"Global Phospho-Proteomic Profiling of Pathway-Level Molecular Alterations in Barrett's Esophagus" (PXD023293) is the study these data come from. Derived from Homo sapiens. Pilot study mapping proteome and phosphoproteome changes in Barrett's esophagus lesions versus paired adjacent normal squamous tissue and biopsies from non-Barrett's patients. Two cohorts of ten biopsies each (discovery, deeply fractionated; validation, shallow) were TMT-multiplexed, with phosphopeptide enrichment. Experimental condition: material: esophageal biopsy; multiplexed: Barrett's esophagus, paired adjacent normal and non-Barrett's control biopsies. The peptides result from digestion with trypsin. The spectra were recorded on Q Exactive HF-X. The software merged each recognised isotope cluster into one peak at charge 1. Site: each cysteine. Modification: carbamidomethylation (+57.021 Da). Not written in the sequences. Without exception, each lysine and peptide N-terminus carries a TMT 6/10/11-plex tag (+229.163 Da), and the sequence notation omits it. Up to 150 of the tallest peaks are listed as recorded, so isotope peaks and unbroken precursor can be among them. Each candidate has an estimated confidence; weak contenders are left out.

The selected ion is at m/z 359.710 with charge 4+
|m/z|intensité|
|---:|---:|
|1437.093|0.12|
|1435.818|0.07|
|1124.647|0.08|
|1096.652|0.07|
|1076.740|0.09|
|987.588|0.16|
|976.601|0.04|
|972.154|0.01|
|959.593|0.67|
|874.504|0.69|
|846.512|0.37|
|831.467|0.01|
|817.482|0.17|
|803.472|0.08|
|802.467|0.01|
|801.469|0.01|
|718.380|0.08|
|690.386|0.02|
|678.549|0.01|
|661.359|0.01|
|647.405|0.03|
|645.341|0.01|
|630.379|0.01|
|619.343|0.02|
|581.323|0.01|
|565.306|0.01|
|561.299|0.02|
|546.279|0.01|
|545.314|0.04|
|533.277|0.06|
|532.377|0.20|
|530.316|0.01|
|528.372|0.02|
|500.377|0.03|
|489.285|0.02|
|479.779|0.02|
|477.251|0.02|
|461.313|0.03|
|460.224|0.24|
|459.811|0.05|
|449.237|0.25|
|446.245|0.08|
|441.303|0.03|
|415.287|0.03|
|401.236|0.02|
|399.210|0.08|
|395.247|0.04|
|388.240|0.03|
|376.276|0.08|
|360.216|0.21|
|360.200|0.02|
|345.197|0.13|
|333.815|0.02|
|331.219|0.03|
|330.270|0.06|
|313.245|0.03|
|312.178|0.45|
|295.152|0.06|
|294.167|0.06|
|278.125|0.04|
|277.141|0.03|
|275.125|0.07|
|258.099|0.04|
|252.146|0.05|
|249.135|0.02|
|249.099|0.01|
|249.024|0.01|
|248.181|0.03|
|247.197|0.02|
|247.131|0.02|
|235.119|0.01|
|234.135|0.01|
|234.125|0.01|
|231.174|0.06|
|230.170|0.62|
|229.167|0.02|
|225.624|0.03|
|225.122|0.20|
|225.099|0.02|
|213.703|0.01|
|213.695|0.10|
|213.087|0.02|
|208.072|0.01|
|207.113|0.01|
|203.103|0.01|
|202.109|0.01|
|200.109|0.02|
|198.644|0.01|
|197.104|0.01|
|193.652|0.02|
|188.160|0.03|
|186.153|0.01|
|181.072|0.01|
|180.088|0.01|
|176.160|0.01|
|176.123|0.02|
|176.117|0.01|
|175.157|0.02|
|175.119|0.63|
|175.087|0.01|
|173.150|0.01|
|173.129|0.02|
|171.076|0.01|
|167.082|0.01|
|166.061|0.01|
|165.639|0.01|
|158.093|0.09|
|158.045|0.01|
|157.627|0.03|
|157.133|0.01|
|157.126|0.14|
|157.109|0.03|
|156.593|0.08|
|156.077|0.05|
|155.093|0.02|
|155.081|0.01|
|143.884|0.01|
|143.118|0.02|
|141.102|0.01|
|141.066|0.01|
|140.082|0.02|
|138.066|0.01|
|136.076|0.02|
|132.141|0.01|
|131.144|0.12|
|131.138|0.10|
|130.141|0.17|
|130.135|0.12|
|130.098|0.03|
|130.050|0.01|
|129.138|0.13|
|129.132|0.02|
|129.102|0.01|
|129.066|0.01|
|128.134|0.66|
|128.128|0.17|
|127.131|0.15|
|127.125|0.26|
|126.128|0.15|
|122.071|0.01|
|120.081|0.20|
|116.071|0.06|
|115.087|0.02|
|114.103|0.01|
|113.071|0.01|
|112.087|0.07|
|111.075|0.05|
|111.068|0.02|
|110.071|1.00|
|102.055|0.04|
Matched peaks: 175.119 (y1); 312.178 (y2); 156.593 (y2++); 449.237 (y3); 225.122 (y3++); 619.343 (y5); 976.601 (y6); 345.197 (b1); 460.224 (b2); 817.482 (b3); 874.504 (b4); 987.588 (b5); 1124.647 (b6); 157.109 (y1-H2O); 158.093 (y1-NH3); 294.167 (y2-H2O); 295.152 (y2-NH3); 846.512 (a4); 959.593 (a5); 1096.652 (a6); 1435.818 (precursor); 247.131 (int(HH-CO)); 275.125 (int(HH)); 415.287 (int(KG)); 528.372 (int(KGI)); 530.316 (int(DKG)); 110.071 (H immonium); 112.087 (R-NH3 immonium); 230.170 (tag ion); 126.128 (reporter); 127.125 (reporter); 127.131 (reporter); 128.128 (reporter); 128.134 (reporter); 129.132 (reporter); 129.138 (reporter); 130.135 (reporter); 130.141 (reporter); 131.138 (reporter); 131.144 (reporter); 111.075 (H immonium iso1); 132.141 (reporter iso1); 176.123 (y1 iso1); 225.624 (y3++ iso1); 231.174 (tag ion iso1)
Match: DDKGIHHR
Assignment confidence: high
Backbone bonds with an ion: 7 of 7 | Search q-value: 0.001 | Organism: Homo sapiens | Measured neutral mass: 1434.811 Da